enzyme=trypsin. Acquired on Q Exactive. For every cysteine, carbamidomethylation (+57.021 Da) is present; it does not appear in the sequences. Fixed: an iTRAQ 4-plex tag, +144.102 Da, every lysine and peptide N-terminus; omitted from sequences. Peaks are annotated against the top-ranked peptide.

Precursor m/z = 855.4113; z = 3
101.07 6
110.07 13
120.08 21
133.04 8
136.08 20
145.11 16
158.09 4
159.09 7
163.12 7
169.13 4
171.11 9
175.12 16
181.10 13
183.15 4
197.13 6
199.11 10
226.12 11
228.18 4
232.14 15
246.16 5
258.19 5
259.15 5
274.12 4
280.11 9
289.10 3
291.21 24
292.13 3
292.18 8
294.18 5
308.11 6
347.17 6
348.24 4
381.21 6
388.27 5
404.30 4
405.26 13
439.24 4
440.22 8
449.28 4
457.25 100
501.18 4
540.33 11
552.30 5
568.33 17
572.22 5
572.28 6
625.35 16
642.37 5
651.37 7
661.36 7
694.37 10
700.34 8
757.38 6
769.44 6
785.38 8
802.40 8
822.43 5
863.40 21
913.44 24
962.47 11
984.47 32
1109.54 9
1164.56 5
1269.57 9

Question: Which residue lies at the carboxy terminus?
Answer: Arginine (R)

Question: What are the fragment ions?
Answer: 175.12 (y1 +R), 232.14 (y2 +G), 457.25 (y4 +PQ), 572.28 (y5 +D), 700.34 (y6 +Q), 863.40 (y7 +Y), 962.47 (y8 +V), 1109.54 (y9 +F), 1269.57 (y10 +C), 292.18 (b1 +F), 405.26 (b2 +L), 568.33 (b3 +Y), 625.35 (b4 +G), 785.38 (b5 +C), 913.44 (b6 +Q), 984.47 (b7 +A), 158.09 (y1-NH3), 439.24 (y4-H2O), 440.22 (y4-NH3), 1164.56 (b9-H2O), 540.33 (a3), 757.38 (a5), 171.11 (int PT-CO), 181.10 (int PT-H2O), 199.11 (int PT), 226.12 (int PQ), 274.12 (int IC), 280.11 (int CF-CO), 289.10 (int CQ), 292.13 (int YQ), 308.11 (int CF), 101.07 (imm. Q), 120.08 (imm. F), 133.04 (imm. C(cam)), 136.08 (imm. Y), 145.11 (whole tag)

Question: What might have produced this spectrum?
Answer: {"FLYGCQAPTICFVYQDPQGR": "confident, 99%"}

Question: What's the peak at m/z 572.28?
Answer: Assignment for m/z 572.28: y5, i.e. the last 5 residues (DPQGR), charge 1+.

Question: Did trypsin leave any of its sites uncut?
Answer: There are none.

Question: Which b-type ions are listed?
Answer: b1, b2, b3, b4, b5, b6 and b7.

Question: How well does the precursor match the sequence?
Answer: The mass error is +0.4 ppm, as the calculated m/z is 855.4109.